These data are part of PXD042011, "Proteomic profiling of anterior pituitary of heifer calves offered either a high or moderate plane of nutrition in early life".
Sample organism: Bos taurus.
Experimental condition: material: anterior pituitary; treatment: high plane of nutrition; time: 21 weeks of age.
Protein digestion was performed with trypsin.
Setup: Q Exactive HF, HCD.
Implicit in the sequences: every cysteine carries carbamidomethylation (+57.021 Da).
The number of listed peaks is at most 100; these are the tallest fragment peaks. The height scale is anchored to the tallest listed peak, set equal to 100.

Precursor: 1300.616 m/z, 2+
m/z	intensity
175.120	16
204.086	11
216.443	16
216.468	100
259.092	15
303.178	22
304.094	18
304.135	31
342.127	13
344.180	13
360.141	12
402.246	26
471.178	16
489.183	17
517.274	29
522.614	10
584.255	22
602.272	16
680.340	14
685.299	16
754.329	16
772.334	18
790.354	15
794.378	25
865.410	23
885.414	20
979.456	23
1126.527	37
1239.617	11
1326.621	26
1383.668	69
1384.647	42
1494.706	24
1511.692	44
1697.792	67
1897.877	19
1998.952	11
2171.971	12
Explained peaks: {"y1 +R": 175.12, "y2 +Q": 303.18, "y3 +V": 402.25, "y4 +D": 517.27, "y5 +Y": 680.34, "y6 +N": 794.38, "y7 +A": 865.41, "y8 +N": 979.46, "y9 +F": 1126.53, "y10 +L": 1239.62, "y11 +S": 1326.62, "y12 +G": 1383.67, "y14 +WQ": 1697.79, "y17 +TSL": 1998.95, "b3 +ETE": 360.14, "b4 +E": 489.18, "b5 +I": 602.27, "b7 +TS": 790.35, "y13-NH3": 1494.71, "b3-H2O": 342.13, "b4-H2O": 471.18, "b5-H2O": 584.26, "b6-H2O": 685.30, "b7-H2O": 772.33, "b8-H2O": 885.41, "int(EE)": 259.09, "int(EIT)": 344.18}
Putative peptide: ETEEITSLWQGSLFNANYDVQR (99%)
Mods: none; Explained intensity: 66%; Backbone bonds with an ion: 17 of 21; From protein: LRP chaperone MESD (MESD, Q3T0U1); Position in protein: 126-147; Species: Bos taurus; Observed mass: 2599.217 Da; Stretches of unproven order: E1-E3, T6-S7, W9-Q10